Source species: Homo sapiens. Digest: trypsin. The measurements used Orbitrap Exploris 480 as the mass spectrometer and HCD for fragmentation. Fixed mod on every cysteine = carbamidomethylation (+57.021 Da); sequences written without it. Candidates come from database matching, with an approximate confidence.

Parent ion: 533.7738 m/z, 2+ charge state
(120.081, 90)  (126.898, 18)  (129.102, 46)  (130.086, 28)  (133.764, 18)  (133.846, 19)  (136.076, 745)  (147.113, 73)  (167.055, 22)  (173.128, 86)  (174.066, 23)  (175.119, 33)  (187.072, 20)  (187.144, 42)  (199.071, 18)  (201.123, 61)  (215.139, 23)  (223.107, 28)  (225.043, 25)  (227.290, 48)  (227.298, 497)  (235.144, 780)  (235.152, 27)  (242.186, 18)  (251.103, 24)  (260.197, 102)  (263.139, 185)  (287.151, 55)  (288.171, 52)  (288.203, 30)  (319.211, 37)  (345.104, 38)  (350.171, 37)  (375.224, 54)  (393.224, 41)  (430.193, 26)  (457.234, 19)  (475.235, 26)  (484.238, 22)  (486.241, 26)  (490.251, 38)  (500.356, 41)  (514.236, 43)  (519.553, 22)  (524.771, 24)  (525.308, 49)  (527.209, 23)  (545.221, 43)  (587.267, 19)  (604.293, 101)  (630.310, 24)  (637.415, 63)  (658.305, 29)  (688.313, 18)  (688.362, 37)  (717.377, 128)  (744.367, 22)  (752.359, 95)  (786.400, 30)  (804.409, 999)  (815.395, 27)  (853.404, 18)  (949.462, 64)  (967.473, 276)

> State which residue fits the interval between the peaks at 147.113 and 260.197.
Observed difference: 113.084. Matching residue: leucine or isoleucine (L/I). Residue mass: 113.084.

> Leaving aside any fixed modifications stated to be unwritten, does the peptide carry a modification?
No, there is none to report.

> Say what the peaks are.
{"129.102": "y1-H2O", "130.086": "y1-NH3", "136.076": "imm. Y", "147.113": "y1", "173.128": "internal SL-CO", "201.123": "internal SL", "223.107": "internal YS-CO", "235.144": "a2", "242.186": "y2-H2O", "251.103": "internal YS", "260.197": "y2", "263.139": "b2", "345.104": "internal NDD", "350.171": "b3", "375.224": "y3", "430.193": "internal SLND", "475.235": "y8-H2O^2+", "484.238": "y8^2+", "490.251": "y4", "524.771": "precursor-H2O^2+", "587.267": "y5-NH3", "604.293": "y5", "717.377": "y6", "786.400": "y7-H2O", "804.409": "y7", "949.462": "y8-H2O", "967.473": "y8"}

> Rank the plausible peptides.
VYSLNDDLK, probability 99%

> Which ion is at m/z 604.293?
The annotation at m/z 604.293 is y5, which stands for the last 5 residues (NDDLK), charge 1+.